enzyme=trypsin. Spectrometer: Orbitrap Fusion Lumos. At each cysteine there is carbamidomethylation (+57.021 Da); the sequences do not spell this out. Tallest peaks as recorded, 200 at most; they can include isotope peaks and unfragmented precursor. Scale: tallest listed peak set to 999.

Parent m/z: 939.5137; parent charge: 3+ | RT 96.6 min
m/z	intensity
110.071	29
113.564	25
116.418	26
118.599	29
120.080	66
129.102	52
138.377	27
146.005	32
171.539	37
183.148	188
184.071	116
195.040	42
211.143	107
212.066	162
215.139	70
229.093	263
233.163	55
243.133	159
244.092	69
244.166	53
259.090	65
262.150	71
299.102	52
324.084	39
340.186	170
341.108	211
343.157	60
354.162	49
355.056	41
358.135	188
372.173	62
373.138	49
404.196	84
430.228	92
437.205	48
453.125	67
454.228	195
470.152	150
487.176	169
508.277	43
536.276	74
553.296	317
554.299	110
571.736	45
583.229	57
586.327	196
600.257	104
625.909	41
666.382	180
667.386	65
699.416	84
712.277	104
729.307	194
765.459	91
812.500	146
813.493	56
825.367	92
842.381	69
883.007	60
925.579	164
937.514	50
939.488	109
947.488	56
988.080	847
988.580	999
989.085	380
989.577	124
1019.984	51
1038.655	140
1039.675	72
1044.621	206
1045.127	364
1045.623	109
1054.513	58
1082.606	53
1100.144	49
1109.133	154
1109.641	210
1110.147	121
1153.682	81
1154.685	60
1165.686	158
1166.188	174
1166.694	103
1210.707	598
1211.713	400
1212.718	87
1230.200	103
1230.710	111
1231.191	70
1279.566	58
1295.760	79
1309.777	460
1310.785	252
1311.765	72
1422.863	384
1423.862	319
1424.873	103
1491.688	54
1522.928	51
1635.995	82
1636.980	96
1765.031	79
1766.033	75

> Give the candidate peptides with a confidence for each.
NNEELEIPIENVIVGDILLIRPGEK
Estimated probability: 0.99

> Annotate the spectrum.
988.580  y18(2+) 13C
988.080  y18(2+)
1210.707  y11
1309.777  y12
1211.713  y11 13C
1422.863  y13
989.085  y18(2+) 13C2
1045.127  y19(2+) 13C
1423.862  y13 13C
553.296  int. PIENV
229.093  b2
1310.785  y12 13C
341.108  b3-NH3
1109.641  y20(2+) 13C
1044.621  y19(2+)
586.327  y5
454.228  int. PIEN
729.307  b6
358.135  b3
183.148  int. IP-CO
666.382  int. PIENVI
1166.188  y21(2+) 13C
340.186  int. EIP
487.176  b4
925.579  y8
212.066  b2-NH3
243.133  int. EL
1165.686  y21(2+)
1109.133  y20(2+)
470.152  b4-NH3
812.500  y7
1038.655  y9
1110.147  y20(2+) 13C2
1230.710  y22(2+) 13C
554.299  int. PIENV 13C
1045.623  y19(2+) 13C2
211.143  int. IP
712.277  b6-NH3
600.257  b5
1166.694  y21(2+) 13C2
1230.200  y22(2+)
1424.873  y13 13C2
430.228  y4
825.367  b7-NH3
1212.718  y11 13C2
699.416  y6
1635.995  y15
1153.682  y10
1765.031  y16
1766.033  y16 13C
215.139  int. EL-CO
842.381  b7
244.092  int. NE
667.386  int. PIENVI 13C
259.090  int. EE
372.173  int. EEL
1154.685  y10 13C
883.007  y16(2+)
343.157  int. ENV
583.229  b5-NH3
129.102  y1-H2O
354.162  int. EEL-H2O
1100.144  y20-H2O(2+)

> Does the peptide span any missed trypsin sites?
Zero missed sites.